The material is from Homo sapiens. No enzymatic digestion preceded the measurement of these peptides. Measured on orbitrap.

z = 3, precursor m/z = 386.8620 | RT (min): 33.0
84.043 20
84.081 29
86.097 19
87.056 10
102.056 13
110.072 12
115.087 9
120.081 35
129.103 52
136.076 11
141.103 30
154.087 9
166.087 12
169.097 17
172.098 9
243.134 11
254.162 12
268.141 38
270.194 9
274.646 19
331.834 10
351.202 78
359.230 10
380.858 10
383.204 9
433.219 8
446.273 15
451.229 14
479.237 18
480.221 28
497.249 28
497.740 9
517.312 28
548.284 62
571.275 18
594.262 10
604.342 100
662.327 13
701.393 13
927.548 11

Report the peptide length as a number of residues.
Length: 9 residues.

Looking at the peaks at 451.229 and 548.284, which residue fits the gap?
Spacing 97.055 -> proline (P), residue mass 97.053.

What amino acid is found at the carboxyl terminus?
Phenylalanine [F].

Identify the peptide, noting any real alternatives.
QRPDNPREF 99%

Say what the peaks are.
166.087 -> y1 | 451.229 -> y3 | 548.284 -> y4 | 274.646 -> y4++ | 662.327 -> y5 | 497.249 -> b4 | 433.219 -> y3-H2O | 268.141 -> b2-NH3 | 479.237 -> b4-H2O | 480.221 -> b4-NH3 | 594.262 -> b5-NH3 | 380.858 -> prec-H2O+++ | 383.204 -> internal PRE | 87.056 -> N immonium | 102.056 -> E immonium | 120.081 -> F immonium

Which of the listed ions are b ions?
b4.